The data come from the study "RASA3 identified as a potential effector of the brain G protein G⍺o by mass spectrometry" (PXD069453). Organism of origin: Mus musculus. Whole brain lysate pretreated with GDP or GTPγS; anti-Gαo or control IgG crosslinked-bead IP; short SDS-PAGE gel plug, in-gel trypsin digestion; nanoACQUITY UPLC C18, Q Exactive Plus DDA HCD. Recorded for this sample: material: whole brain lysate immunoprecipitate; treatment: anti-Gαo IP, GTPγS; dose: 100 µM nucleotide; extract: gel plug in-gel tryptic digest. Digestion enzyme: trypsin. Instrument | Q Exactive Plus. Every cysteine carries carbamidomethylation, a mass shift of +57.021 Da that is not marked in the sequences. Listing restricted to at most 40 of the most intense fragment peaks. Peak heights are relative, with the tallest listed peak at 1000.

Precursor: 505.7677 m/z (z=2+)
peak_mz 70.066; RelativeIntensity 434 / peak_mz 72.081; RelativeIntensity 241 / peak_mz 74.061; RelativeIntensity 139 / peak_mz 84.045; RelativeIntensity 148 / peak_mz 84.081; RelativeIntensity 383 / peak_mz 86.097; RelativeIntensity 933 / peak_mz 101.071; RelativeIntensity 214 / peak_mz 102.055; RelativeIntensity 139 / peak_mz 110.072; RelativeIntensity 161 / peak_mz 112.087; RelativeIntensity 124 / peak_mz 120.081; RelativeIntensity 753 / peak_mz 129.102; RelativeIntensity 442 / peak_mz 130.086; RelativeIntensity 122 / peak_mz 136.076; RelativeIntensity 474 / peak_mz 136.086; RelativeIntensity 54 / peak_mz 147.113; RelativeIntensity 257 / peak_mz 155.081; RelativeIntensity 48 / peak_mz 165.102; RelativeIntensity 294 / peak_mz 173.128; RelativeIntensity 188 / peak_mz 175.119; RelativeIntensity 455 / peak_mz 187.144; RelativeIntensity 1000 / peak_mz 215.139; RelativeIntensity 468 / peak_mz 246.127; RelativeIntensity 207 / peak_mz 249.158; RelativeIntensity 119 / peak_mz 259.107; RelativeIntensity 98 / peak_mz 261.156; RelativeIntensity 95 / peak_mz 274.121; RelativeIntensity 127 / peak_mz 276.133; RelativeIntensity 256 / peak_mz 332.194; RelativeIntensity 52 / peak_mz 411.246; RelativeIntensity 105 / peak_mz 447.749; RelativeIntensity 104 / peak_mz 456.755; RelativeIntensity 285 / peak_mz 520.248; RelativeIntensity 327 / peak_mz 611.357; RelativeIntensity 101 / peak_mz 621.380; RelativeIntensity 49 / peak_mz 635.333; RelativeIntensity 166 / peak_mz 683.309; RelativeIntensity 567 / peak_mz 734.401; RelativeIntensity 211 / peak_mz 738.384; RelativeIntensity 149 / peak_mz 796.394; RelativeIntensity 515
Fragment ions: y1 = 175.119 | y4 = 520.248 | y5 = 683.309 | y6 = 796.394 | b2 = 215.139 | a1 = 74.061 | a2 = 187.144 | int Q(-17.03)F = 259.107 | immonium L/I = 86.097 | immonium R-NH3 = 112.087 | immonium F = 120.081 | immonium Y = 136.076
Peptide call: TILYQ(-17.03)FSR
ID confidence: 0.65
Alternative assignments: n/a